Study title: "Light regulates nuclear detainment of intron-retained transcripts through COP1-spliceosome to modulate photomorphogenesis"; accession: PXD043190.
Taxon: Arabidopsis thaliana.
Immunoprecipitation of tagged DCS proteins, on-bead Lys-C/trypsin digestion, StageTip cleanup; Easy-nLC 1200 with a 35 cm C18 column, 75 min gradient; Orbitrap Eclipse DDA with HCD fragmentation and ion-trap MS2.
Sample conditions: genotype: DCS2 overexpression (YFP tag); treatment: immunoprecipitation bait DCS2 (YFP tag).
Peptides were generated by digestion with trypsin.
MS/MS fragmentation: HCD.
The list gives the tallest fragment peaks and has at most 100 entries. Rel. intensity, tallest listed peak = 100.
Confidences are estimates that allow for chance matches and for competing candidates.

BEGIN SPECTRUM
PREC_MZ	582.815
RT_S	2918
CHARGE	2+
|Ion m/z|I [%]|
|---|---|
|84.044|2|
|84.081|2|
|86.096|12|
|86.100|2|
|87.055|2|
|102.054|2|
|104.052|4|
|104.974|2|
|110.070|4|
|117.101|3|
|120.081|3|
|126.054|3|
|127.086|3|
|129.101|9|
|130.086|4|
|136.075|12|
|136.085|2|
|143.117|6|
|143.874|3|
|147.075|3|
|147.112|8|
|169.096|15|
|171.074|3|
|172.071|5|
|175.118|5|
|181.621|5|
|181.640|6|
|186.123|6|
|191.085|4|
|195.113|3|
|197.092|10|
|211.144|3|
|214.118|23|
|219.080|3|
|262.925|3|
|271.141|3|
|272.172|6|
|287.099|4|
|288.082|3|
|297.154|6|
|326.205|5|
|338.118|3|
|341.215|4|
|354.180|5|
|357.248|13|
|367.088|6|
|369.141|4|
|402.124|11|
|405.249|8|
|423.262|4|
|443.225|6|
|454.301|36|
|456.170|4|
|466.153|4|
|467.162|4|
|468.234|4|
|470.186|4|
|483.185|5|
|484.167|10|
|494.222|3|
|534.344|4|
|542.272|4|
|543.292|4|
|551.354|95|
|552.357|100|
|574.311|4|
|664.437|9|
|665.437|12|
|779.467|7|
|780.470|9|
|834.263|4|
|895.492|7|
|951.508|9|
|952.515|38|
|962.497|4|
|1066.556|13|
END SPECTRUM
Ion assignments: 147.112 [y1], 357.248 [y3], 454.301 [y4], 551.354 [y5], 664.437 [y6], 779.467 [y7], 951.508 [y9], 214.118 [b2], 271.141 [b3], 129.101 [y1-H2O], 130.086 [y1-NH3], 197.092 [b2-NH3], 369.141 [b4-NH3], 483.185 [b5-H2O], 484.167 [b5-NH3], 186.123 [a2], 287.099 [internal NGD], 288.082 [internal GDD], 402.124 [internal NGDD], 405.249 [internal IPPP], 84.081 [imm(K-NH3)], 86.096 [imm(L/I)], 87.055 [imm(N)]
Shortlist:
1. VNGDDIPPPIK [very high]
Formula: C52H85N13O17
Monoisotopic mass: 1163.6186 Da
Protein: DEAD-box ATP-dependent RNA helicase 35 (RH35, Q9LU46)
Measured neutral mass: 1163.615 Da